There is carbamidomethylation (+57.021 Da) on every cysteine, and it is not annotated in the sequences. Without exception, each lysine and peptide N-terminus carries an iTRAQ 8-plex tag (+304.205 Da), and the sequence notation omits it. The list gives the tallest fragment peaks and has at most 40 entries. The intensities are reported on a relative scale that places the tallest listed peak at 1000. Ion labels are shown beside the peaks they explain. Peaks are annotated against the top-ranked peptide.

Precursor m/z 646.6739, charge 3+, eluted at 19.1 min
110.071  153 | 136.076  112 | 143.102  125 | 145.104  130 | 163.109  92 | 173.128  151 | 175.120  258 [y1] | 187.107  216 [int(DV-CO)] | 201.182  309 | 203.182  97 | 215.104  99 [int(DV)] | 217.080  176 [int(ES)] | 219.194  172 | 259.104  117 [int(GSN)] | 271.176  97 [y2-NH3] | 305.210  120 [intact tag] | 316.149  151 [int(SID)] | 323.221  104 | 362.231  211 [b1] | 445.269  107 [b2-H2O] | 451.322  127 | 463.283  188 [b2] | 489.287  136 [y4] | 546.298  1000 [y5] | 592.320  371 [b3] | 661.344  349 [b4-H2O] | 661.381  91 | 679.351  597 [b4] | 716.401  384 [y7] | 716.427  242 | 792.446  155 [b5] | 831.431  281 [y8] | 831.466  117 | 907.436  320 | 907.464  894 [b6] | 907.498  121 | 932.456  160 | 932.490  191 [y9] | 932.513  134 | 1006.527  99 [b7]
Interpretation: GTESIDVTDAVGSNIR
Reliability: 0.99
Mods: only the fixed ones; Formula: C73[13C]7H136N23[15N]O31; Monoisotopic mass: 1937.0009 Da; Error: -0.5 ppm; Bond coverage: 12 of 15; Precursor neutral mass: 1937.000 Da; Residues whose order the peaks leave open: A10-V11, S13-I15

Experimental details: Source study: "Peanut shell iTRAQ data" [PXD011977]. Sample source (organism): Arachis hypogaea. iTRAQ-labelled peptides pooled, fractionated by high-pH (pH 9.8) reversed-phase HPLC on a Prominence system, fractions analysed on a TripleTOF 5600. Recorded for this sample: run type: fraction series; material: shell; extract: high-pH reversed-phase peptide fraction; itraq channels: mixed treatment conditions. The digest was prepared with trypsin. The spectra were recorded on TripleTOF 5600.